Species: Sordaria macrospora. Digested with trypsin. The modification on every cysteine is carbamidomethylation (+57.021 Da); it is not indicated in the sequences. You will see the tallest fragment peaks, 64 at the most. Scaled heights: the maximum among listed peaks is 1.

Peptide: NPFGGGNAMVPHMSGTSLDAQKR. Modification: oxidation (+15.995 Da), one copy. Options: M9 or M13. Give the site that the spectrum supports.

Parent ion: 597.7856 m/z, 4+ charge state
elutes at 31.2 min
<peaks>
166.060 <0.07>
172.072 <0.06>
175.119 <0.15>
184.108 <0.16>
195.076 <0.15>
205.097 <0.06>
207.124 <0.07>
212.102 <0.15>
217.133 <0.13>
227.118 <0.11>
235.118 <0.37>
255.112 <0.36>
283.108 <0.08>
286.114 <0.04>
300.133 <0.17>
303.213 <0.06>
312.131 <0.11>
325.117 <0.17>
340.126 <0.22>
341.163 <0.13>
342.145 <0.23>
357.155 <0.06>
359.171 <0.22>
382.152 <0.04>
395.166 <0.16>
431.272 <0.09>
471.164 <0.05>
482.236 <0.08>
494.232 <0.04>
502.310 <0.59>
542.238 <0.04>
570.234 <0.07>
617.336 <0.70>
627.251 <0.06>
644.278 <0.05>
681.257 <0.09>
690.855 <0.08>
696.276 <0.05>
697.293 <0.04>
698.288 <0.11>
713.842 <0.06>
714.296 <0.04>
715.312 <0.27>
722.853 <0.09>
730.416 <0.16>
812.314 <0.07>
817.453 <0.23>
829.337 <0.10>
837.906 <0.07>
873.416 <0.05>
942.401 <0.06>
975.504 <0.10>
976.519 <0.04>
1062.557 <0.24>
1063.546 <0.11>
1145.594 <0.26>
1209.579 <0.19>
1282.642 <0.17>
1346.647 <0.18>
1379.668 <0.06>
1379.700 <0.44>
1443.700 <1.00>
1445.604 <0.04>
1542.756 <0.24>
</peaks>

y(11)+ at 1209.579, y(13)+ at 1443.700 and y(14)+ at 1542.756 can be matched with the modification on M13, but not with it on M9. NPFGGGNAMVPHM(+15.99)SGTSLDAQKR, with M13 as the site.

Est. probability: 99%
Peaks accounted for:
1443.700 y(13)+
617.336 y(5)+
502.310 y(4)+
1379.700 y(13)-CH4SO+
235.118 internal PH
715.312 b(8)+
1145.594 y(11)-CH4SO+
1542.756 y(14)+
1062.557 y(10)+
342.145 b(3)-NH3+
817.453 y(7)+
359.171 b(3)+
1209.579 y(11)+
1346.647 y(12)+
1282.642 y(12)-CH4SO+
730.416 y(6)+
184.108 a(2)+
212.102 b(2)+
195.076 b(2)-NH3+
175.119 y(1)+
341.163 b(3)-H2O+
698.288 b(8)-NH3+
829.337 b(9)-NH3+
431.272 y(3)+
207.124 internal PH-CO
205.097 internal FG
713.842 y(13)-NH3++
627.251 b(7)-NH3+
172.072 internal GN
303.213 y(2)+
644.278 b(7)+
286.114 internal GGGN
382.152 internal PHM(+15.99)